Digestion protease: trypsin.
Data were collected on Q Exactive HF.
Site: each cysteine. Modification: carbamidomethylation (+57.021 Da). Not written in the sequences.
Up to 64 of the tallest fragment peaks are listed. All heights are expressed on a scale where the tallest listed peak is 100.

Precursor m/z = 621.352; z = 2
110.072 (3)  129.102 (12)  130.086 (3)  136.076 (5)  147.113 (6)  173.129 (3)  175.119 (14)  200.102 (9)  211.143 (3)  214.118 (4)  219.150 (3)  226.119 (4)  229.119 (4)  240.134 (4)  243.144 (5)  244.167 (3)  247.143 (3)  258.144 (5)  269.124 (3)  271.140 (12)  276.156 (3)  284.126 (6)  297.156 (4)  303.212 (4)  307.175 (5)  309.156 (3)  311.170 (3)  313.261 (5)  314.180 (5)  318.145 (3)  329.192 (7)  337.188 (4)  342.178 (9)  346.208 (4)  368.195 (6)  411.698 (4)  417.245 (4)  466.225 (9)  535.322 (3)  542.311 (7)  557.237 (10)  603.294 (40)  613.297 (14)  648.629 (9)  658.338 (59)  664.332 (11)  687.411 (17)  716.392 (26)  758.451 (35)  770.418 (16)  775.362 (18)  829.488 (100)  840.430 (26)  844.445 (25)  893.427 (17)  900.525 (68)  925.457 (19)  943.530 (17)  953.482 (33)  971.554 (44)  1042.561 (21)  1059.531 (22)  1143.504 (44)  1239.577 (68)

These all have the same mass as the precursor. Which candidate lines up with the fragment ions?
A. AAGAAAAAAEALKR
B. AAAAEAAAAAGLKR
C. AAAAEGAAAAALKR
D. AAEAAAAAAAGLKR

Which one? A, AAGAAAAAAEALKR.

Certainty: high
Marked peaks: 175.119 is y(1), 200.102 is b(3), 214.118 is AAA internal, 243.144 is a(4), 271.140 is b(4), 303.212 is y(2), 314.180 is a(5), 342.178 is b(5), 687.411 is y(6), 758.451 is y(7), 829.488 is y(8), 900.525 is y(9), 971.554 is y(10)